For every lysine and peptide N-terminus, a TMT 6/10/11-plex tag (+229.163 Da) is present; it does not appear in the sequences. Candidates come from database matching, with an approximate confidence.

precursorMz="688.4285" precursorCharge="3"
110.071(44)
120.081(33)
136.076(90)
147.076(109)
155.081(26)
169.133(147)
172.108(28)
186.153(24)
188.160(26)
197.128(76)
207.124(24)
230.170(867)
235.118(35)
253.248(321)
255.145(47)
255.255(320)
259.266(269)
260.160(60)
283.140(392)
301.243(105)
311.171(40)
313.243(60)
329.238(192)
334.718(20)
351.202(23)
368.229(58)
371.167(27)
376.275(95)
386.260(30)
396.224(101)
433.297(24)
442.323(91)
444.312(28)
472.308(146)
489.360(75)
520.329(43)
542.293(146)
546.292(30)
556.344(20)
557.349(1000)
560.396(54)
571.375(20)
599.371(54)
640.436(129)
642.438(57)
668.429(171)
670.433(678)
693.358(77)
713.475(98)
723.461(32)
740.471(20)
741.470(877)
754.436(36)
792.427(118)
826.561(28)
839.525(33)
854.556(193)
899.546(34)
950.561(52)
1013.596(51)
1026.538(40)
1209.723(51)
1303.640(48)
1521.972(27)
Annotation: 147.076 [y(1)], 155.081 [int(PG)], 169.133 [int(PV-CO)], 197.128 [int(PV)], 230.170 [intact tag], 260.160 [y(2)], 283.140 [int(PGQ)], 301.243 [a(1)], 311.171 [int(PVN)], 329.238 [b(1)], 396.224 [int(PGQL)], 442.323 [b(2)], 444.312 [int(NK-CO)], 472.308 [int(NK)], 542.293 [y(5)], 557.349 [b(3)], 571.375 [int(VNK)], 642.438 [a(4)], 668.429 [int(PVNK)], 670.433 [b(4)], 713.475 [a(5)], 723.461 [b(5)-H2O], 741.470 [b(5)], 826.561 [a(6)], 854.556 [b(6)], 899.546 [y(6)], 1013.596 [y(7)], 1209.723 [y(9)], 1521.972 [b(10)]
Rank 1: VLDLAIPVNKPGQLQ
Probability correct: 99%
Share of listed intensity explained: 71%; Bonds covered: 11 of 14; Observed mass: 2062.264 Da; Peptide ends: one end was not made by the enzyme

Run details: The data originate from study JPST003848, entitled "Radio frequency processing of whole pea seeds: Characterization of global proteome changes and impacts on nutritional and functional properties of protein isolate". The sample is from Lathyrus oleraceus subsp. oleraceus. Experimental condition: material: seed protein isolate. Digestion protease: trypsin. The instrument was Q Exactive.